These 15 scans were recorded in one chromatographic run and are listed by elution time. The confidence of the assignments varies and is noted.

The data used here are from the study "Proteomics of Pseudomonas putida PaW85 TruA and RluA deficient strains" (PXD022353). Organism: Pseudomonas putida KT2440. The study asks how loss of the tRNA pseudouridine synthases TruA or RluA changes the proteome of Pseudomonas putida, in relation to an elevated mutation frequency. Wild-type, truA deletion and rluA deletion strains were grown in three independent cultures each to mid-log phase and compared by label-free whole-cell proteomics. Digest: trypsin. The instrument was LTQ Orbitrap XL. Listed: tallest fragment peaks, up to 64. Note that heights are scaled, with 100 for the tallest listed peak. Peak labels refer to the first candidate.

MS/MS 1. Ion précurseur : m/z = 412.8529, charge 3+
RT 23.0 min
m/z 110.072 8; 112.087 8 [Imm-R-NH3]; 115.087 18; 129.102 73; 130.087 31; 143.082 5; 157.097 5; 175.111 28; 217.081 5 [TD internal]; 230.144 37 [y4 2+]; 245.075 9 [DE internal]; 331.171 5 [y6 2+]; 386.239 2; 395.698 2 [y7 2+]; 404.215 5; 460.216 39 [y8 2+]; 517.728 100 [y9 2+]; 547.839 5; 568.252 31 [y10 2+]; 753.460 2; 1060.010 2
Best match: TTDEESDGARR (almost certain, 99%)
Error: -0.8 ppm | Share of listed intensity explained: 56% | Backbone bonds with an ion: 6 of 10 | Order not shown by the fragments: S6-D7, G8-R11

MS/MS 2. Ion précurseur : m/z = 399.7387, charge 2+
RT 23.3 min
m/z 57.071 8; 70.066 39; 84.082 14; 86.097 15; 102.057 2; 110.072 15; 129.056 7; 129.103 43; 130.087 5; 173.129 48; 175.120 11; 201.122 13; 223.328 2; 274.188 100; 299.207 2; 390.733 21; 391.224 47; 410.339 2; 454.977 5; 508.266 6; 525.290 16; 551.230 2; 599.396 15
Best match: unidentified

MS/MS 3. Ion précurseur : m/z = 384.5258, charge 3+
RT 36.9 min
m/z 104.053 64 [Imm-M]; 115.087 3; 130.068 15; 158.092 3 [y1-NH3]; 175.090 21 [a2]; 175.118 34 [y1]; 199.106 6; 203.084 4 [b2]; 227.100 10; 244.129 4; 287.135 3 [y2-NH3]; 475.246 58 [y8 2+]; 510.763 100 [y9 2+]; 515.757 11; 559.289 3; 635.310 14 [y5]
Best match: MAASRPYAER (highly likely, 85%)
Error: +0.2 ppm | Share of listed intensity explained: 85% | Backbone bonds with an ion: 4 of 9 | Order not shown by the fragments: A3-R5, P6-E9

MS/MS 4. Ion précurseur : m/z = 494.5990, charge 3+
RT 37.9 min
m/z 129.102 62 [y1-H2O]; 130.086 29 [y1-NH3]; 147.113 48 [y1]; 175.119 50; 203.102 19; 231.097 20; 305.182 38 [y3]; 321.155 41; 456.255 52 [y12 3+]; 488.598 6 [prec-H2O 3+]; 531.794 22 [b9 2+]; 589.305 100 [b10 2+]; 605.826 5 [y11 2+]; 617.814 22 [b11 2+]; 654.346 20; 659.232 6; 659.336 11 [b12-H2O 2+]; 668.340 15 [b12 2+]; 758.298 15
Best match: DRPRQPQLADGTK (highly likely, 90%)
Error: +0.4 ppm | Share of listed intensity explained: 70% | Backbone bonds with an ion: 6 of 12 | Order not shown by the fragments: P3-A9

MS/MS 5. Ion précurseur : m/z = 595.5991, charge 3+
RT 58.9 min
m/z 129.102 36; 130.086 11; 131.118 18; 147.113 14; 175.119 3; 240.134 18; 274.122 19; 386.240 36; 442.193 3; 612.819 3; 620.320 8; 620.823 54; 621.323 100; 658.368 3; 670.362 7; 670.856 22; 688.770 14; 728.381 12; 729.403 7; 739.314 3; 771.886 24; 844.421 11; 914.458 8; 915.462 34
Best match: no confident match

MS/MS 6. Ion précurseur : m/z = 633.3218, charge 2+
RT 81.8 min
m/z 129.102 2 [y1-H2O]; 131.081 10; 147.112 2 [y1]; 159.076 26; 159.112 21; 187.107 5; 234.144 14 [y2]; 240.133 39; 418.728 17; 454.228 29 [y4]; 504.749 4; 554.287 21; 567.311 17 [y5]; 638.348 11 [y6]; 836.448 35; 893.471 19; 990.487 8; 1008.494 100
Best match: ATVDGPSALGYSK (highly likely, 90%)
Error: -0.7 ppm | Share of listed intensity explained: 20% | Backbone bonds with an ion: 5 of 12 | Order not shown by the fragments: A1-S7, G10-Y11

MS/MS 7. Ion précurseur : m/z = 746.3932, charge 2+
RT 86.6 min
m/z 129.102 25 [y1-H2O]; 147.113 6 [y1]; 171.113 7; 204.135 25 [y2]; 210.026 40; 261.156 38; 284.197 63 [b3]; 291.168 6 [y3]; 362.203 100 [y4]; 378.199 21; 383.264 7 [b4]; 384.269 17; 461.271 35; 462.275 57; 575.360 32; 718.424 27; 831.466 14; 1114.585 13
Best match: VIAVDDRFVDASGK (highly likely, 90%); else GRIVEIYGPESSGK (less likely, 5%)
More than one peptide fits the precursor and some of the fragments.
Error: -0.7 ppm | Share of listed intensity explained: 44% | Backbone bonds with an ion: 6 of 13 | Order not shown by the fragments: V1-A3, D5-D10

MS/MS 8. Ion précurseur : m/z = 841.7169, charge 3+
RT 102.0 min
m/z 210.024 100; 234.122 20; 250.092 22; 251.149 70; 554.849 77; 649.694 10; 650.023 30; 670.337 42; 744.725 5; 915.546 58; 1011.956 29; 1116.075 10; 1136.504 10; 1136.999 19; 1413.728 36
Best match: unidentified

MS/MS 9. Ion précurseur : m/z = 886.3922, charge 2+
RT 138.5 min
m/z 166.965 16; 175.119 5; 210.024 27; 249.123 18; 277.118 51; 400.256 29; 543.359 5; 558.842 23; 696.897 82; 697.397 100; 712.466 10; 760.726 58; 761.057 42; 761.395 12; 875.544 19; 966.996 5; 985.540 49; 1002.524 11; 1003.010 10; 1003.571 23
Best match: no confident match

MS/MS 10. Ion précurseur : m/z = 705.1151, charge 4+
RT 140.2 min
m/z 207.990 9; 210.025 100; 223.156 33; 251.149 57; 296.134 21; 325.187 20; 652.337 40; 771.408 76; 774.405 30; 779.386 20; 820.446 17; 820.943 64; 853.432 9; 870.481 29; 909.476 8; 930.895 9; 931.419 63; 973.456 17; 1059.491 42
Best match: no confident match

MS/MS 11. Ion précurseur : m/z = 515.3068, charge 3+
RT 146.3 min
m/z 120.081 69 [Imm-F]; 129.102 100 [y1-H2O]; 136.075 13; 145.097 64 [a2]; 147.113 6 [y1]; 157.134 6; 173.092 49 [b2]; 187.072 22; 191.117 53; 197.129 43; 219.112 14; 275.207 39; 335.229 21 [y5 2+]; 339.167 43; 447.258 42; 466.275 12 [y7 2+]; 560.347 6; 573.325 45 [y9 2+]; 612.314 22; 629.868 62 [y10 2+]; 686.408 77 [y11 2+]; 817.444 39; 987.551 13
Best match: TALLVDFDLRRPK (highly likely, 90%)
Error: +6.7 ppm | Share of listed intensity explained: 59% | Backbone bonds with an ion: 6 of 12 | Order not shown by the fragments: T1-A2, V5-D6, F7-D8, L9-P12

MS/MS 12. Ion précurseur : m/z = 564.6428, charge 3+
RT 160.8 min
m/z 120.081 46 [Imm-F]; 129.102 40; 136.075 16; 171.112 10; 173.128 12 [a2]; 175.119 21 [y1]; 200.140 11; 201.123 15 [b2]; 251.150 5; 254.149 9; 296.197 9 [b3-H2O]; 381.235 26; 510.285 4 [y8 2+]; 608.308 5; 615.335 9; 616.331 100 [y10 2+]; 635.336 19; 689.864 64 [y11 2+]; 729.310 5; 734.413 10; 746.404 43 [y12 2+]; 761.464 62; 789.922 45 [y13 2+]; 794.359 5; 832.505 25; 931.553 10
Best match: LSIFPDRTNVQFVR (highly likely, 90%)
Error: -5.3 ppm | Share of listed intensity explained: 58% | Backbone bonds with an ion: 6 of 13 | Order not shown by the fragments: P5-D6, R7-V13

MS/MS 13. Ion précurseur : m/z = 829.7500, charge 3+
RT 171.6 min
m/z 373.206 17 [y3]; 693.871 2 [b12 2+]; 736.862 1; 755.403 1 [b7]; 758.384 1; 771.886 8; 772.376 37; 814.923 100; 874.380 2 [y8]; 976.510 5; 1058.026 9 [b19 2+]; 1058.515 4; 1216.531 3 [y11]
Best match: VIRADAEKQFLDNLEGEADPEK (about even, 60%)

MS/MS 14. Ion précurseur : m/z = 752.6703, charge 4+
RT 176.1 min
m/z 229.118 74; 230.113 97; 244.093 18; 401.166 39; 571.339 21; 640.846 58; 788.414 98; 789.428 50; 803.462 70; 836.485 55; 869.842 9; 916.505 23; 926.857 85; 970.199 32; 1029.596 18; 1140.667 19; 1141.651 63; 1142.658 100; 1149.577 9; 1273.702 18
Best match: no peptide assigned

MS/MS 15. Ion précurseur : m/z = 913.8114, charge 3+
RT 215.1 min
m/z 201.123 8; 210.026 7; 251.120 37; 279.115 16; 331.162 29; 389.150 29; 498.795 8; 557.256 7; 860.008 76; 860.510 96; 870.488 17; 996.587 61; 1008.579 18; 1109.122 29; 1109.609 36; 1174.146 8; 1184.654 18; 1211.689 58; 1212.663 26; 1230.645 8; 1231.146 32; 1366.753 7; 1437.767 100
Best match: no confident match